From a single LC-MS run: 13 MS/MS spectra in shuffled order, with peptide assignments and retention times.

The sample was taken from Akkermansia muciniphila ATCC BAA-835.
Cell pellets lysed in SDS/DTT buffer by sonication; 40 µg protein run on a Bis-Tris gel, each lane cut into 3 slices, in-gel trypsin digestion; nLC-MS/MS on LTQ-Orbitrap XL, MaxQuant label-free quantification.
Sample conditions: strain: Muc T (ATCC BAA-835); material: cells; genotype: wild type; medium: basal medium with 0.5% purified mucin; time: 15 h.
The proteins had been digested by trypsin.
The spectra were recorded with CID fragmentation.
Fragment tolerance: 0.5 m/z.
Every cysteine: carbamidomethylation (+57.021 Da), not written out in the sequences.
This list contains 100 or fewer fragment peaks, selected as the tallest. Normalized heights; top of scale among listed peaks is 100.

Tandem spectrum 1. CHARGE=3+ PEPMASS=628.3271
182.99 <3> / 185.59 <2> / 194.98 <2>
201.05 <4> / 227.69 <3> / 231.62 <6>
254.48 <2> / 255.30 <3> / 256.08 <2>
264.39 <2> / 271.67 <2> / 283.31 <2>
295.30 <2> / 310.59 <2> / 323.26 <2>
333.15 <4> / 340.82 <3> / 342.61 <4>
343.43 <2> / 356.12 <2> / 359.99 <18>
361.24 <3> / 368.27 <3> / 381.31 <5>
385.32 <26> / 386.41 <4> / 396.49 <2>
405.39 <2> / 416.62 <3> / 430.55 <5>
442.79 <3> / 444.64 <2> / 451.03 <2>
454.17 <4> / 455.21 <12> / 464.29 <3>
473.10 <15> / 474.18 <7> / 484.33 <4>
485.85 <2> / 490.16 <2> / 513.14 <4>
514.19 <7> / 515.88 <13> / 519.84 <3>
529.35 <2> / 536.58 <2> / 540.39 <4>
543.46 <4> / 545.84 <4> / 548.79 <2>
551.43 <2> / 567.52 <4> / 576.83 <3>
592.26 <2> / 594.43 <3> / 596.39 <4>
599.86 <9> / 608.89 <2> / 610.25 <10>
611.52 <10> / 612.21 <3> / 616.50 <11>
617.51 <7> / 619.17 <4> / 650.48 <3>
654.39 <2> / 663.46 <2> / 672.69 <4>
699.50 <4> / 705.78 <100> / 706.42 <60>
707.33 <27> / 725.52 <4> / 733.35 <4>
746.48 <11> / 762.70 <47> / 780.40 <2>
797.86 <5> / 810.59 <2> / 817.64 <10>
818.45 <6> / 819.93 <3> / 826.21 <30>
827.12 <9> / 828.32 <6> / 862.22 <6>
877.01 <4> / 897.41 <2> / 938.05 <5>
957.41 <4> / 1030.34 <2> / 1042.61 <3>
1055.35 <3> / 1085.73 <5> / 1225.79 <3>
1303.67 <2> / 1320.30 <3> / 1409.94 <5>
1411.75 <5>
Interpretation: CAQLPDIFQNIHLASR
Certainty: firm, 99%
Marked peaks: y12++ 705.78, y13++ 762.70, y14++ 826.21, b3 359.99, b4 or b8++ 473.10, b4-H2O 455.21, y14-H2O++ 817.64, y10++ 599.86, y3 333.15
Retention time: 44.0 min

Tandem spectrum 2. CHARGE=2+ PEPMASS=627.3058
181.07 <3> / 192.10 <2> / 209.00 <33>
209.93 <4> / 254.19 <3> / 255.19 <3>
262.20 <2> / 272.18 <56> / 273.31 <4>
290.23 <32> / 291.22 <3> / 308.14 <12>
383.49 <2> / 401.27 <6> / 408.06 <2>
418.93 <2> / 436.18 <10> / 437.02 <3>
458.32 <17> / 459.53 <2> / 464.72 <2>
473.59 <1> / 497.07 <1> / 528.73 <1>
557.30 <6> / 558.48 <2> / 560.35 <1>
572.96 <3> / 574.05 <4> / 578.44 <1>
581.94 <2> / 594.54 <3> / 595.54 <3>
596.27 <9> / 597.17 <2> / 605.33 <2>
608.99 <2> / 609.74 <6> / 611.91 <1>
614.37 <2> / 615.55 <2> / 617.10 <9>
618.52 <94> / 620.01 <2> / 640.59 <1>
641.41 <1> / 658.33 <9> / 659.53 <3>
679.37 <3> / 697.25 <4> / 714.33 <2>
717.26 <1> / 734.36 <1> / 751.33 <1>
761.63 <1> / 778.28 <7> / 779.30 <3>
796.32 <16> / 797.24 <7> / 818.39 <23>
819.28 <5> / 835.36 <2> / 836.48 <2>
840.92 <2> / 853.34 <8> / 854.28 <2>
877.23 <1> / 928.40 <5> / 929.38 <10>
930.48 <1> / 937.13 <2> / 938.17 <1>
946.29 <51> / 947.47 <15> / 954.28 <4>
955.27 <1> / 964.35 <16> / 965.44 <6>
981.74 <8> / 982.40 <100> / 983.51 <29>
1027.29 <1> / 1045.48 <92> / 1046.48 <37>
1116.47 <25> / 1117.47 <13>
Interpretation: HAVQCTVGEPR
Certainty: firm, 99%
Marked peaks: b9 982.40, precursor-H2O++ 618.52, y9 1045.48, y2 272.18, y8 946.29, y9 isotope 1046.48, b2 209.00, b9 isotope 983.51, y10 1116.47, y7 818.39, y4 458.32, b7 796.32, b9-H2O 964.35, y8 isotope 947.47, y10 isotope 1117.47, b3 308.14, y8-NH3 929.38, b4 436.18, y6 658.33, b5 596.27, b8 853.34, b7-H2O 778.28, b7 isotope 797.24, y5 557.30, y3 401.27, y7 isotope 819.28, y8-H2O 928.40, b6 697.25, y2-NH3 255.19, b4 isotope 437.02, b6-H2O 679.37, y2-H2O 254.19, a2 181.07, y6 isotope 659.53, b5 isotope 597.17, b8-H2O 835.36, b8 isotope 854.28, y5 isotope 558.48, y8-NH3 isotope 930.48
Retention time: 10.3 min

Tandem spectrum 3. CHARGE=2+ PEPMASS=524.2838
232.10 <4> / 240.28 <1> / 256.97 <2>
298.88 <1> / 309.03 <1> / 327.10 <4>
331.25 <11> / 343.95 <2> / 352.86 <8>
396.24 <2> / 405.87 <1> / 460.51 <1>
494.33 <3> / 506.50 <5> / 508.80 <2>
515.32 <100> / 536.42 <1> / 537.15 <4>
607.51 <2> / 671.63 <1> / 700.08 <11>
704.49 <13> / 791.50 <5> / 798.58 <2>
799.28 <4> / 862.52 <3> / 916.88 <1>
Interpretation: QGASPLYVGR
Certainty: firm, 99%
Marked peaks: precursor-H2O++ 515.32, y6 704.49, y3 331.25, y6++ 352.86, y7 791.50, y2 232.10, b4-NH3 327.10, b6-NH3 537.15, y4 494.33, y8 862.52, b8-H2O 798.58
Retention time: 20.1 min

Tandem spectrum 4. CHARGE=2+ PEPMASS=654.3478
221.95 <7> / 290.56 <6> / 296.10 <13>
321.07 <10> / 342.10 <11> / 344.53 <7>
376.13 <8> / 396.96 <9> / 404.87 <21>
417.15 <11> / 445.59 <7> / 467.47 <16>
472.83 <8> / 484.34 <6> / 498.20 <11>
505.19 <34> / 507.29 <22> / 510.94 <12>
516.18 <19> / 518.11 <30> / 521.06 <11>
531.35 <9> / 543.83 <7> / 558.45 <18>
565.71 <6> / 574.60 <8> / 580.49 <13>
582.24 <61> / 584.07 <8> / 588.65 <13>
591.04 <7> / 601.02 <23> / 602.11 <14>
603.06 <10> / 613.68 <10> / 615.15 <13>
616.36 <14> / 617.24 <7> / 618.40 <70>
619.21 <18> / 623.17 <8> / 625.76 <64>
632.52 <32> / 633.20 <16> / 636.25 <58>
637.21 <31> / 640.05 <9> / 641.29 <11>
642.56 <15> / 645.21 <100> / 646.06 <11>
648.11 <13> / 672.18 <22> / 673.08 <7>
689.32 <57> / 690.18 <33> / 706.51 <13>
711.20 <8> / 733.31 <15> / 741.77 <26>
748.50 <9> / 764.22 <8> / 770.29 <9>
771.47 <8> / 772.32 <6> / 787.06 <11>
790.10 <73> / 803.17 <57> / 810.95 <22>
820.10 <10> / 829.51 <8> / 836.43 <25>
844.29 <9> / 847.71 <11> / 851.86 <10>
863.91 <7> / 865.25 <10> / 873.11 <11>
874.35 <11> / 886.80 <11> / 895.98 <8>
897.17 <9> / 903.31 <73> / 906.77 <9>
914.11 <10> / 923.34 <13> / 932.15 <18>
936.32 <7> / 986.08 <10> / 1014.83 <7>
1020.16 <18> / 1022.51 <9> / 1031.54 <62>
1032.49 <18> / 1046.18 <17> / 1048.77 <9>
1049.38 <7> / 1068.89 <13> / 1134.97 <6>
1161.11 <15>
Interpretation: LYQLTALENDK
Certainty: firm, 99%
Marked peaks: precursor-H2O++ 645.21, y8 903.31, y7 790.10, y5 618.40, y9 1031.54, b7 803.17, y6 689.32, y4 505.19, b4 518.11, b6-H2O or y6-NH3 672.18, b3 404.87, y9++ 516.18, y9 isotope 1032.49, y3 376.13
Retention time: 31.1 min

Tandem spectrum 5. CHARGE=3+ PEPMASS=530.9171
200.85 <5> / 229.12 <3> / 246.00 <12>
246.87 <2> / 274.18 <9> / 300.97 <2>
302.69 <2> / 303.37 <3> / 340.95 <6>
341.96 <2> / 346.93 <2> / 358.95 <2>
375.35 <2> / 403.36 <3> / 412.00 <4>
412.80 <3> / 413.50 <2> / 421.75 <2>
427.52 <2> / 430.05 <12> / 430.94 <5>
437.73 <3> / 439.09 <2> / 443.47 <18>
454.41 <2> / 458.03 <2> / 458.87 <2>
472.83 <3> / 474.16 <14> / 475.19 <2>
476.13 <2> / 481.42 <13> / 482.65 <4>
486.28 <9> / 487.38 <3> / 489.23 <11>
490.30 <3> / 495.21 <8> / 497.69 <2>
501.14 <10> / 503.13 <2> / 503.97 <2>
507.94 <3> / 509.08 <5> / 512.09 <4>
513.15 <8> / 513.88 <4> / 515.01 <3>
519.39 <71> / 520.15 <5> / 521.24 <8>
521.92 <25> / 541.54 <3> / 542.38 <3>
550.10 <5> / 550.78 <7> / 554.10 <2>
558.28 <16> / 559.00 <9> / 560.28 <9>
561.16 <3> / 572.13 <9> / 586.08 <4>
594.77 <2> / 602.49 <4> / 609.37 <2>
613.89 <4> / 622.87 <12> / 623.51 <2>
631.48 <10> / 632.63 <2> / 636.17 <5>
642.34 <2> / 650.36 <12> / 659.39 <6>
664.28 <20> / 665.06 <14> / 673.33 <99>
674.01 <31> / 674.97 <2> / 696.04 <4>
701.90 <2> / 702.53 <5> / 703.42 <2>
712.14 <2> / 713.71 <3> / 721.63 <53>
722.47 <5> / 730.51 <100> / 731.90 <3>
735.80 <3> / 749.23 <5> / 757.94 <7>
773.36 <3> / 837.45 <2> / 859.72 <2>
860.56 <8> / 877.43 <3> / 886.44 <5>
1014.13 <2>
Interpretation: MNTETHQFQAEVR
Certainty: firm, 99%
Marked peaks: y12++ 730.51, y11++ 673.33, y11-H2O++ 664.28, y9++ 558.28, y4 474.16, b11-H2O++ 650.36, y10++ 622.87, b2 246.00, b8-H2O++ 486.28, b5-NH3 560.28, y2 274.18, b8++ 495.21, y6 749.23, y7 877.43, b5-NH3 isotope 561.16, b4 476.13, y4 isotope 475.19
Retention time: 17.1 min

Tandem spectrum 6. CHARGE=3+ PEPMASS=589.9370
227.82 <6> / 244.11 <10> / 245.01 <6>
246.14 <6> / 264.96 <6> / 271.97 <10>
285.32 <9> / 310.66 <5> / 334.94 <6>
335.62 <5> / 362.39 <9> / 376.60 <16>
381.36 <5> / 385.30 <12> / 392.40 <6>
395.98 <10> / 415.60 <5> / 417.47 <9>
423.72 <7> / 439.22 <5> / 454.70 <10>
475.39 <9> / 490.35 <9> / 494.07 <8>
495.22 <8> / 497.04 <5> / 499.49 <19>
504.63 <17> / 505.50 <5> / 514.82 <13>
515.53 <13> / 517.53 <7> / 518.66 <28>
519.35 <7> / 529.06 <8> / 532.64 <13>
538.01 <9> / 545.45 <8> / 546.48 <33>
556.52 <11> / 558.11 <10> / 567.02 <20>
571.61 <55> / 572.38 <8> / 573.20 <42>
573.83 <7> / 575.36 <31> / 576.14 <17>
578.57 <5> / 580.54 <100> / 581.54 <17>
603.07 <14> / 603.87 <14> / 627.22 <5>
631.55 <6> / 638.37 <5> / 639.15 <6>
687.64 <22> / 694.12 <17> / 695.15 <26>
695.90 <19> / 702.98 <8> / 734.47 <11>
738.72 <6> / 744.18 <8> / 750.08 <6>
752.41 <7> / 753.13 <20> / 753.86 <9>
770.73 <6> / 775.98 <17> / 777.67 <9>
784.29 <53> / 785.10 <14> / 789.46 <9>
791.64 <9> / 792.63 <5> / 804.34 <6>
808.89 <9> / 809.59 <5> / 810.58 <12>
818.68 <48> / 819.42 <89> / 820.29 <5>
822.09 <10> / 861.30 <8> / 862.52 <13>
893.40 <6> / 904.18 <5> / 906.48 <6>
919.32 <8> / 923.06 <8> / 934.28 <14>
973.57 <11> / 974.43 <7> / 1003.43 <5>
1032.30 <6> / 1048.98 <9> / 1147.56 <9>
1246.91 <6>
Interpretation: SIYESFTHAGAENDAR
Certainty: good, 90%
Marked peaks: b5 580.54, y14++ 784.29, b9++ 518.66, b5 isotope 581.54, y13++ 702.98
Retention time: 25.8 min

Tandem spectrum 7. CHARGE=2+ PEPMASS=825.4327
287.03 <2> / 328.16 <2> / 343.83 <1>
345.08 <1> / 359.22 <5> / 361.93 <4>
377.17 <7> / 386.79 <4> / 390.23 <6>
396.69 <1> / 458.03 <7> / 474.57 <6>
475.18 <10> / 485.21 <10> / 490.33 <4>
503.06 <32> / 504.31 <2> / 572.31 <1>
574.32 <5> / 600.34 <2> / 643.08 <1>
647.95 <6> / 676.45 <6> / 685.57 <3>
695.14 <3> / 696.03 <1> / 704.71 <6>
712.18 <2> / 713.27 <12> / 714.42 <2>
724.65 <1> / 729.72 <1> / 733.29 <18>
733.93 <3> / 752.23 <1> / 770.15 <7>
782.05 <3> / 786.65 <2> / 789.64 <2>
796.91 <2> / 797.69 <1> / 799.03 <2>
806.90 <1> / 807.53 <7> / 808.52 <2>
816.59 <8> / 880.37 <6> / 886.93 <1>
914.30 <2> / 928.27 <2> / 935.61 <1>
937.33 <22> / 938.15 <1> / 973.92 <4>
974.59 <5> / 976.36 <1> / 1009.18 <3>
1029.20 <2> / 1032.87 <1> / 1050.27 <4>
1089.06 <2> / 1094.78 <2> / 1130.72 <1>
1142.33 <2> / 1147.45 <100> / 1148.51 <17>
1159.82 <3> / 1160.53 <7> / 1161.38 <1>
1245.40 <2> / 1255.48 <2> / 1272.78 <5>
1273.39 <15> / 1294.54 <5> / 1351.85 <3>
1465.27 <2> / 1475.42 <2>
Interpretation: ALGGGFPIGGFWISDR
Certainty: good, 90%
Marked peaks: y10 1147.45, b6 503.06, y8 937.33, y14++ 733.29, y10 isotope 1148.51, b13 1273.39, b8 713.27, b6-H2O 485.21, a6 475.18, b12 1160.53, b9 770.15, y3 377.17, y11++ 647.95, y7 880.37, y13++ 704.71, y10++ 574.32, b11 974.59, y11 1294.54, y4 490.33, b8-H2O 695.14, b7 600.34, b12-H2O 1142.33, b8 isotope 714.42, b12 isotope 1161.38, y8 isotope 938.15, b8-H2O isotope 696.03
Retention time: 52.2 min

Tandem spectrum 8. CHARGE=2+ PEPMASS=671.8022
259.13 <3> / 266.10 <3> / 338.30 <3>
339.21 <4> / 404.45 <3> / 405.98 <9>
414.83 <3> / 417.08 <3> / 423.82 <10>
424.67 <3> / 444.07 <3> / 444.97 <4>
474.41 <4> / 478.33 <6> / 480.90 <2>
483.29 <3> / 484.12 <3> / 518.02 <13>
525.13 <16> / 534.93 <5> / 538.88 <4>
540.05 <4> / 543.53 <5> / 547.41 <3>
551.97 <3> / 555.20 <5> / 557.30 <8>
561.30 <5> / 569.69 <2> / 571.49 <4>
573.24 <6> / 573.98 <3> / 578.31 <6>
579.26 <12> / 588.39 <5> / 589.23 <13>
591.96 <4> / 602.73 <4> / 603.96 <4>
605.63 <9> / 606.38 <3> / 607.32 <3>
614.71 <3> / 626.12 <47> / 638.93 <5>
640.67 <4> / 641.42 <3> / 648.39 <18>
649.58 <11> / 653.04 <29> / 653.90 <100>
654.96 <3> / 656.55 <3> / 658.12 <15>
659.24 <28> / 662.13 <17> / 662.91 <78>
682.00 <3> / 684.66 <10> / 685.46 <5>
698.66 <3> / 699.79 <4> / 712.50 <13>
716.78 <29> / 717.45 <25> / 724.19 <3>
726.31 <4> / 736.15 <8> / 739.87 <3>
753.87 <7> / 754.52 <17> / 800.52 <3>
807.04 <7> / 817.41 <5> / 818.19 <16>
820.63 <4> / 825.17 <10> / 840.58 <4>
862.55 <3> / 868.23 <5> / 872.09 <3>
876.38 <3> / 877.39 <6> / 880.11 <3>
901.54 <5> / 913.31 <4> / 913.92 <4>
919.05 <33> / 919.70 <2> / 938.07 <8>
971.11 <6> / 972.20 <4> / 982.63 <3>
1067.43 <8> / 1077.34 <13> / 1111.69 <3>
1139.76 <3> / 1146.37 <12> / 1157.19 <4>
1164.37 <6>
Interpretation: FQELAQTTGTSC
Certainty: firm, 99%
Marked peaks: precursor-H2O++ 662.91, y6 626.12, b8 919.05, y5 525.13, b7 818.19, b5 589.23, b4 518.02, b10 1077.34, b11-H2O 1146.37, y8 825.17, y4 423.82, y4-H2O 405.98, y9 938.07, y7-H2O 736.15, y10 1067.43, b11 1164.37, y4 isotope 424.67
Retention time: 20.1 min

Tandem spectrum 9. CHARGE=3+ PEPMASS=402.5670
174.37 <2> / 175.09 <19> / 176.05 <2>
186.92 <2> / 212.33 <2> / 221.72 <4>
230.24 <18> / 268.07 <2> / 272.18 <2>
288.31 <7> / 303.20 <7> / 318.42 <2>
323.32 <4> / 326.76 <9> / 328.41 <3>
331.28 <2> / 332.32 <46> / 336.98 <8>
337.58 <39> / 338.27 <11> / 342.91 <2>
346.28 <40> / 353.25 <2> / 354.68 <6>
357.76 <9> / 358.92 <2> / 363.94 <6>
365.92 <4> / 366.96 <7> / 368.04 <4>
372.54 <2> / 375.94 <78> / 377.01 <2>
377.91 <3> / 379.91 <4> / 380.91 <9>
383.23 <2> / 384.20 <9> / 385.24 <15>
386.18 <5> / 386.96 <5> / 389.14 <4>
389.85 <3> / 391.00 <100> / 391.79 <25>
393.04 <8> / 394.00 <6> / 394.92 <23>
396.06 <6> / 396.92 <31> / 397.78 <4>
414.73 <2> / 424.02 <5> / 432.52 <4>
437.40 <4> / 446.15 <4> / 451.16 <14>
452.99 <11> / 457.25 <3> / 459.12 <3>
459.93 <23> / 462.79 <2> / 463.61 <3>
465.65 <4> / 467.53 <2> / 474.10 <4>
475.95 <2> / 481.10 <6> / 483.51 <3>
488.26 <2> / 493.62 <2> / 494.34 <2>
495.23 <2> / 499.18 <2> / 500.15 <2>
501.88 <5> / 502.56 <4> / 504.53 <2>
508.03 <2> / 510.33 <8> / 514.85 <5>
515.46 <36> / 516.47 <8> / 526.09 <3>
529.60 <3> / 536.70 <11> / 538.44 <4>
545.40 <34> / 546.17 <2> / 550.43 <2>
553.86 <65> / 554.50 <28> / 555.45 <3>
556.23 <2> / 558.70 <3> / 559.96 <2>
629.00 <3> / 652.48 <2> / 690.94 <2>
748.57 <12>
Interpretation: VSRPNHNLIR
Certainty: firm, 99%
Marked peaks: y9++ 553.86, b6++ 346.28, y4 515.46, precursor-H2O+++ 396.92, b8++ 459.93, y1 175.09, y6++ or y3-NH3 384.20, y5++ 326.76, y2 288.31, y5 652.48
Retention time: 11.4 min

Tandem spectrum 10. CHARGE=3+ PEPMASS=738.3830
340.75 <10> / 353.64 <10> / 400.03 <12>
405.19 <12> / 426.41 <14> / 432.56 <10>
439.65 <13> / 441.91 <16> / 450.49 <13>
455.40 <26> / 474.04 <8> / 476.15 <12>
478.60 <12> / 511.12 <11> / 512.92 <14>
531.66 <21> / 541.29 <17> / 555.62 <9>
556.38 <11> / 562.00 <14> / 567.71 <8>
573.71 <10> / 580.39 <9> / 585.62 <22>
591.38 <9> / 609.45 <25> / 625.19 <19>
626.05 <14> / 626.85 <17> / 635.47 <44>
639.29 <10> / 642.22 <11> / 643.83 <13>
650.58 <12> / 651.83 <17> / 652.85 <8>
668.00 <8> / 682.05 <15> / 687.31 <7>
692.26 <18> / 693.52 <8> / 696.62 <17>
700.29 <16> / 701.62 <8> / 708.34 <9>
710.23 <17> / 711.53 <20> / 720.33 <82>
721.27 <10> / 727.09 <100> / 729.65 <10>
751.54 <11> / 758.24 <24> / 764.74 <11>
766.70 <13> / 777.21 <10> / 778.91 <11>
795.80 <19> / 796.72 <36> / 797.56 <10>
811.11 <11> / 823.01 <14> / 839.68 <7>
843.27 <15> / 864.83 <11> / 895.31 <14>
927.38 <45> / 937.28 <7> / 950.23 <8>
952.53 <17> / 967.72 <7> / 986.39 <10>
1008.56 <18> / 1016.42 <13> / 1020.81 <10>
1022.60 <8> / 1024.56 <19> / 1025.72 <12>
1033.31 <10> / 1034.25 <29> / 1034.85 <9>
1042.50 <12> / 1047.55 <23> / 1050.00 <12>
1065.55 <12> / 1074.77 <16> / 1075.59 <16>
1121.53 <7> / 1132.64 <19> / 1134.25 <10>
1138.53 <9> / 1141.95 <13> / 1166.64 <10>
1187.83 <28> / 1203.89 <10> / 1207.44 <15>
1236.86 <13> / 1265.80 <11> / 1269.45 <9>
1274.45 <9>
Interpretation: QNELDKALINFMNITGTYK
Certainty: firm, 98%
Marked peaks: y8 927.38, y7 796.72, b18++ or y18-H2O++ 1034.25, b17++ 952.53, b14++ 823.01, b13++ 766.70, b11++ 643.83, y7 isotope 797.56, b10-H2O 1121.53
Retention time: 55.3 min

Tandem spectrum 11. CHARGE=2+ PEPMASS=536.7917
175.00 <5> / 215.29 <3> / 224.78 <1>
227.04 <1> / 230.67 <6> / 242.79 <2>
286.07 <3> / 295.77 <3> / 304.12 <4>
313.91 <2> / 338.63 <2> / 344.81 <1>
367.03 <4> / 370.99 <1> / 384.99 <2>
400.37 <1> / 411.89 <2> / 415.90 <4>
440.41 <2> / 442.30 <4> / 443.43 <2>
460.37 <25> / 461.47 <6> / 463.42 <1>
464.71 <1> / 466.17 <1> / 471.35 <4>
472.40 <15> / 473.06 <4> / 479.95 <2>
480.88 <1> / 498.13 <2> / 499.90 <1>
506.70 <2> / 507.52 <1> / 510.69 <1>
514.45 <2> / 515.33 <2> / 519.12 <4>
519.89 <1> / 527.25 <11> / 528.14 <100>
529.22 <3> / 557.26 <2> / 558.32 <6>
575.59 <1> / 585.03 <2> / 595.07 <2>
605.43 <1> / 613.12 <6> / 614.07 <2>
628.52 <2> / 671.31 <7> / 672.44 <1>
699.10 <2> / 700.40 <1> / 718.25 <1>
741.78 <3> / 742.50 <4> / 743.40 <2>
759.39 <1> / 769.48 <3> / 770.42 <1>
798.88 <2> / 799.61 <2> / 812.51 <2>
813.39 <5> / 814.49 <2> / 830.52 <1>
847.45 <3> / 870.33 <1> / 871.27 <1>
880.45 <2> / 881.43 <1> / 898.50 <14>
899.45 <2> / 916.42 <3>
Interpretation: ELAALDRER
Certainty: firm, 99%
Marked peaks: precursor-H2O++ 528.14, y3 460.37, y8++ 472.40, b8 898.50, y5-NH3 671.31, y4-NH3 558.32, y3 isotope 461.47, y1 175.00, y7-NH3 813.39, b4-H2O 367.03, y3-H2O 442.30, y2 304.12, b7 769.48, b8 isotope 899.45, y7-NH3 isotope 814.49, b8-H2O 880.45, b7 isotope 770.42, y5-NH3 isotope 672.44
Retention time: 16.5 min

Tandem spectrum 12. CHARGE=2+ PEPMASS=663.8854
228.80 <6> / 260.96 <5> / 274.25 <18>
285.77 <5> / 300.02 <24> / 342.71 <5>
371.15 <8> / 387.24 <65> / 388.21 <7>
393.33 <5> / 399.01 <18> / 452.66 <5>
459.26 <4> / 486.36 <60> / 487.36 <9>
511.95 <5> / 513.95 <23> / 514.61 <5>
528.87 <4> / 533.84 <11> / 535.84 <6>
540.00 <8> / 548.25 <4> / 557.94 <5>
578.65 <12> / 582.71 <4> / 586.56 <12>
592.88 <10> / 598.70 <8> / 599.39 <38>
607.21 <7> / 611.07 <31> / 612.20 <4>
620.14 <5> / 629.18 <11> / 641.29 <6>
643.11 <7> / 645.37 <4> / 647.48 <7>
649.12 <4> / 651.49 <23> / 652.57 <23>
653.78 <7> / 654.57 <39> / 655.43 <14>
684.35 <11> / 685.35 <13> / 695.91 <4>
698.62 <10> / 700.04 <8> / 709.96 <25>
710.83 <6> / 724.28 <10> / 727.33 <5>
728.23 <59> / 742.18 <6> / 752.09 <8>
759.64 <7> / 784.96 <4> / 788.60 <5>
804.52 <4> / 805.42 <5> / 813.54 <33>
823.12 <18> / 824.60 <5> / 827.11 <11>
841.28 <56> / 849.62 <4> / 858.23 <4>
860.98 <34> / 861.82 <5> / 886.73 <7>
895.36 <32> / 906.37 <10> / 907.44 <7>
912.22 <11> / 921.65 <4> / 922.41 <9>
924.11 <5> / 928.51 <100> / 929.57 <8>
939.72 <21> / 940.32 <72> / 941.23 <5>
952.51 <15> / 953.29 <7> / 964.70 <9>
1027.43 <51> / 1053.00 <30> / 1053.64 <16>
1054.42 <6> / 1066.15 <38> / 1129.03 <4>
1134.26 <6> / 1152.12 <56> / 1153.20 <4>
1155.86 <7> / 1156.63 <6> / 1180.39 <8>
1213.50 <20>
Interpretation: LGEVDDVLVLVR
Certainty: firm, 99%
Marked peaks: y8 928.51, b9 940.32, y3 387.24, y4 486.36, b7 728.23, b8 841.28, y9 1027.43, precursor-H2O++ 654.57, y5 599.39, y7 813.54, b6-H2O 611.07, b3 300.02, b5 513.95, y11 1213.50, y2 274.25, b4 399.01, b10 1053.64, y10++ 578.65, b6 629.18, y6 698.62, y4 isotope 487.36, b9-H2O 922.41, y8 isotope 929.57, a4 371.15, y3 isotope 388.21, b9 isotope 941.23, b6-H2O isotope 612.20
Retention time: 44.7 min

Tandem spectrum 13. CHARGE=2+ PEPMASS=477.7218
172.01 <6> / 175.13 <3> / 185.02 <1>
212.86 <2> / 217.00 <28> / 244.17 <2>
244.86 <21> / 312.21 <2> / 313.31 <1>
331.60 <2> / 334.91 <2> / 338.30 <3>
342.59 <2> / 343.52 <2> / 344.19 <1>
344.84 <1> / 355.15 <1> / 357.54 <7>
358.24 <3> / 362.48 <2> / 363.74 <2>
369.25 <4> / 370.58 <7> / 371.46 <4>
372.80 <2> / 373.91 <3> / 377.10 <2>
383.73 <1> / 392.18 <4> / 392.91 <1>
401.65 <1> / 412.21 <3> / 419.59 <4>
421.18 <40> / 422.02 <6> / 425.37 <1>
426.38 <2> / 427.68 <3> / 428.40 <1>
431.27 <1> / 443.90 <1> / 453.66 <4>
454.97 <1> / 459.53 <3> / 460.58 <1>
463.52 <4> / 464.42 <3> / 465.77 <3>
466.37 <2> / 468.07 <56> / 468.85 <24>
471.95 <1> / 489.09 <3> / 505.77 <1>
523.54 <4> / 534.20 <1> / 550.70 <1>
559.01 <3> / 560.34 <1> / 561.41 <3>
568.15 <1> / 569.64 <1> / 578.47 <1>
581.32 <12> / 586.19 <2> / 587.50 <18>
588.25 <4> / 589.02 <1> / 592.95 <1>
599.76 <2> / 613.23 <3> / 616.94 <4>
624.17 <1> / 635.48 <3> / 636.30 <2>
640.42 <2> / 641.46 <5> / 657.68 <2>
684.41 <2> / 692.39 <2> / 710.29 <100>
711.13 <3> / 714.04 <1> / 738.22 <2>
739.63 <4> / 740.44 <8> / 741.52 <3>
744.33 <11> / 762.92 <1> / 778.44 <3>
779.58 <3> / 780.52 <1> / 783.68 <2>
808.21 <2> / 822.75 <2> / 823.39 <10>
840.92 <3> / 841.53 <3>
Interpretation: MIEDQYR
Certainty: firm, 99%
Marked peaks: y5 710.29, a2 217.00, b2 244.86, y4 581.32, y6 823.39, y5 isotope 711.13, y2 338.30, b4 489.09, y1 175.13, y3 466.37
Retention time: 15.3 min